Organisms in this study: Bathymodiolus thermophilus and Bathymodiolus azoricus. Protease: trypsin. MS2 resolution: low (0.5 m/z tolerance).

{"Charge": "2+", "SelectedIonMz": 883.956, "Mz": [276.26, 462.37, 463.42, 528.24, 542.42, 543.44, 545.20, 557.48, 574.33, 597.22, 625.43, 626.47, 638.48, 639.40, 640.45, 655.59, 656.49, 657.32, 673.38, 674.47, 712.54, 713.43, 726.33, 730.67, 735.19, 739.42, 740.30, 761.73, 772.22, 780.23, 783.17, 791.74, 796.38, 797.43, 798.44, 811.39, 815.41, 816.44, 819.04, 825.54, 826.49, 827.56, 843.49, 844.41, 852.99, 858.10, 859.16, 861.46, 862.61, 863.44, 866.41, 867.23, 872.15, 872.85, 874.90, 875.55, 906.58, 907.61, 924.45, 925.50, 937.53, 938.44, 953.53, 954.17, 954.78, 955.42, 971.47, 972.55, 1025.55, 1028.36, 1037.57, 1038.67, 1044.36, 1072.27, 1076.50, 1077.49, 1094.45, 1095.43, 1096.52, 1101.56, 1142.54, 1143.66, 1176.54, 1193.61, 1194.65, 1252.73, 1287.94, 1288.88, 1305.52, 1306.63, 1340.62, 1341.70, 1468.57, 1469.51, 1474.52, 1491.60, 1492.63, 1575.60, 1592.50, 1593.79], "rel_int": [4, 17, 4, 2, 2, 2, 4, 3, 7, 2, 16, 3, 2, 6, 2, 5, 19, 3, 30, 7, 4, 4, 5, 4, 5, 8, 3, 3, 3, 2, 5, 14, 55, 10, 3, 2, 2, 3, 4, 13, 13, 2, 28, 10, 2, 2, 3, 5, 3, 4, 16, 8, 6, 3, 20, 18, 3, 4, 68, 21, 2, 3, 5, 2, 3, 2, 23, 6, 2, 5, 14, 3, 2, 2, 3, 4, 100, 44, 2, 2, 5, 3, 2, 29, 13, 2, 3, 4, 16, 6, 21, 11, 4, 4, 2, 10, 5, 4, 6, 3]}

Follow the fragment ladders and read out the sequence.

The 2+ precursor at m/z 883.956 corresponds to a neutral mass of 1765.897 Da.

Beginning at water plus a proton (19.018), read the y ions from the C-terminus:
y2 276.26: +257.24 = a gap that could be A + W, or E + K/Q, or R + T
y3 462.37: +186.11 = W
y4 625.43: +163.06 = Y
y5 739.42: +113.99 = N
y6 796.38: +56.96 = G
y7 924.45: +128.07 = K/Q
y8 1037.57: +113.12 = L/I
y9 1094.45: +56.88 = G
y10 1193.61: +99.16 = V
y11 1340.62: +147.01 = F
From the last y ion up to MH+: 426.28 = a gap of unknown composition

b ions: N-terminus first, starting mass one proton (1.007):
b ion 574.33: +573.32 = a gap of unknown composition
b ion 673.38: +99.05 = V
b ion 843.49: +170.11 = a gap that could be A + V, or G + L/I
b ion 971.47: +127.98 = K/Q
b ion 1142.54: +171.07 = a gap that could be G + N
b ion 1305.52: +162.98 = Y
b ion 1491.60: +186.08 = W
The gap from the last b ion to the whole peptide (MH+, less water) is 257.29, which corresponds to a gap that could be A + W, or E + K/Q, or R + T

Combined: [426.28 Da]FVGL(K/Q)GNYW[257.24 Da]. These steps give only the mass of each gap. L stands for leucine or isoleucine, which have the same mass.

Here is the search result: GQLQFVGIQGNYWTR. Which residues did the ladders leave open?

The gap of 426.28 is GQLQ, calculated 426.223.
The gap of 257.24 is TR, calculated 257.149.
Peptide mass: 1765.890 Da (calculated).

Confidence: 99%
Identified fragments: 1094.45 y9, 924.45 y7, 796.38 y6, 1095.43 y9 isotope, 673.38 b6, 1193.61 y10, 843.49 b8, 971.47 b9, 1340.62 y11, 925.50 y7 isotope, 874.90 p-H2O++, 656.49 b6-NH3, 462.37 y3, 625.43 y4, 1305.52 b12, 791.74 y13++, 1037.57 y8, 825.54 b8-H2O, 1194.65 y10 isotope, 1341.70 y11 isotope, 797.43 y6 isotope, 844.41 b8 isotope, 1491.60 b13, 739.42 y5, 574.33 b5, 674.47 b6 isotope, 1306.63 b12 isotope, 972.55 b9 isotope, 1142.54 b11, 953.53 b9-H2O, 1492.63 b13 isotope, 276.26 y2, 1077.49 y9-NH3, 463.42 y3 isotope, 1038.67 y8 isotope, 657.32 b6-NH3 isotope, 626.47 y4 isotope, 1076.50 y9-H2O, 1143.66 b11 isotope, 740.30 y5 isotope, 1176.54 y10-NH3